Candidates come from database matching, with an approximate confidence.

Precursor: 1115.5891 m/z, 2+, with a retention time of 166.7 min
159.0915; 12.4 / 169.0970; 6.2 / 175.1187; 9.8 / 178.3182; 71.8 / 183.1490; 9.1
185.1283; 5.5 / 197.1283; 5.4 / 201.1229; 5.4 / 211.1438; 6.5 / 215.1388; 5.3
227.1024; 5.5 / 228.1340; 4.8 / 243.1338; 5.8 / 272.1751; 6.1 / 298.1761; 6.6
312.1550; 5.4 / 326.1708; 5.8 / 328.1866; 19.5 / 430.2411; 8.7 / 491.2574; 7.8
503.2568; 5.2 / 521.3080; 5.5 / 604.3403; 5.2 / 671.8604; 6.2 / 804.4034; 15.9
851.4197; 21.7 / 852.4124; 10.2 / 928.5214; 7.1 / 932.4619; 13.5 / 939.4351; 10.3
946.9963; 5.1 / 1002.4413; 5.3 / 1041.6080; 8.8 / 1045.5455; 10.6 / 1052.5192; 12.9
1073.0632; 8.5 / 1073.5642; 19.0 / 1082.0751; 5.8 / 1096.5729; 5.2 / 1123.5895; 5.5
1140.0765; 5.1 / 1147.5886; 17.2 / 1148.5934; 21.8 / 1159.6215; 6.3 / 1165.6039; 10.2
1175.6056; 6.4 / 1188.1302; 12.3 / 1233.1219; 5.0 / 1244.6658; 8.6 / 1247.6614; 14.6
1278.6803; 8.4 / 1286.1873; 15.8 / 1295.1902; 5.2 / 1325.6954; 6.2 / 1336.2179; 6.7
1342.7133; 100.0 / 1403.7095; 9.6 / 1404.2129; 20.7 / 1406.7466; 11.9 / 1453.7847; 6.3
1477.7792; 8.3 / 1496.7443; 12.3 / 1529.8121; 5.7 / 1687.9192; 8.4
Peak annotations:
  1148.5934 y11-H2O iso1
  1147.5886 y11-H2O
  1052.5192 y10
  159.0915 imm(W)
  1406.7466 y13
  939.4351 y9
  1165.6039 y11
  175.1187 y1
  430.2411 y4
  1687.9192 y16
  1278.6803 y12
  1477.7792 y14
  272.1751 a2
Best hit: WIENPLAQLILSGSFMPGTR (prob. 99%)
Modifications: none
Elemental formula: C102H160N26O28S
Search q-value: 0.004
Order taken from the database: W1-N4, P5-L6, S12-M16, P17-T19

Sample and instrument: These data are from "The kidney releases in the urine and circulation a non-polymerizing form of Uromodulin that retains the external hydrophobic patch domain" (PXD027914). Experimental condition: organism: Homo sapiens; method: Orbitrap Fusion Lumos, trypsin digest, EThcD. Digestion was done with trypsin. Dissociation method: HCD.